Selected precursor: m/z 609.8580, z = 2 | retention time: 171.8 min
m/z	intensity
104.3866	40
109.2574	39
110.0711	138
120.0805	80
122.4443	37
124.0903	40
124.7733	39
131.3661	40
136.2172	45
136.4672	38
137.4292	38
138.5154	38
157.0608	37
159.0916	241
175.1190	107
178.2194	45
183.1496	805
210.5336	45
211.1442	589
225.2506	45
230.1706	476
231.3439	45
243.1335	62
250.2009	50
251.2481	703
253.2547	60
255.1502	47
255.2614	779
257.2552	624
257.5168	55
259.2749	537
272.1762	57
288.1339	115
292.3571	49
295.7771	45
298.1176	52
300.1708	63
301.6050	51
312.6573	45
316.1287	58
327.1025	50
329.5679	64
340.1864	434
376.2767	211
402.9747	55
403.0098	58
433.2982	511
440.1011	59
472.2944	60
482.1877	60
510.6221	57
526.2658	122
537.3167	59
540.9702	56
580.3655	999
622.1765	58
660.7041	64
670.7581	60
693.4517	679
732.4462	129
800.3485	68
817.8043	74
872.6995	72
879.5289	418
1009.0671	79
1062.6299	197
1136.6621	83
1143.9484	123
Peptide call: PLEWLFGK(tmt) (prob. 99%)
Source protein: Charged multivesicular body protein 2A (MGAL_10B004488, A0A8B6H2P4); Protein's organism: Mytilus galloprovincialis; Measured neutral mass: 1217.701 Da; Residues the ladder does not order: P1-L2
Peak identities: 120.0805 Imm-F, 159.0916 Imm-W, 183.1496 a2+, 211.1442 b2+, 230.1706 whole tag, 243.1335 int(LE), 272.1762 int(WL-CO), 288.1339 int(EW-CO), 298.1176 int(EW-H2O), 300.1708 int(WL), 316.1287 int(EW), 340.1864 b3+, 376.2767 y1+, 433.2982 y2+, 526.2658 b4+, 580.3655 y3+, 693.4517 y4+, 879.5289 y5+

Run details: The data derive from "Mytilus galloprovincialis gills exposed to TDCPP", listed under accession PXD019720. Source species: Mytilus galloprovincialis. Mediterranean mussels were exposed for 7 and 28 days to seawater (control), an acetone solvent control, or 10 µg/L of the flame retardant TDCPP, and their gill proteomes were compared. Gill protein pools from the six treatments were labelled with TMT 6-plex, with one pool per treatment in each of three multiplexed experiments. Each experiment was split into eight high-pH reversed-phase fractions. Sample conditions: run type: fraction series; material: gills; mixed conditions: control, solvent control (acetone) and TDCPP 10 µg/L at 7 and 28 days; extract: high pH reversed-phase peptide fraction; fraction: fraction 7. Digest: trypsin. Note that the instrument was LTQ Orbitrap Elite.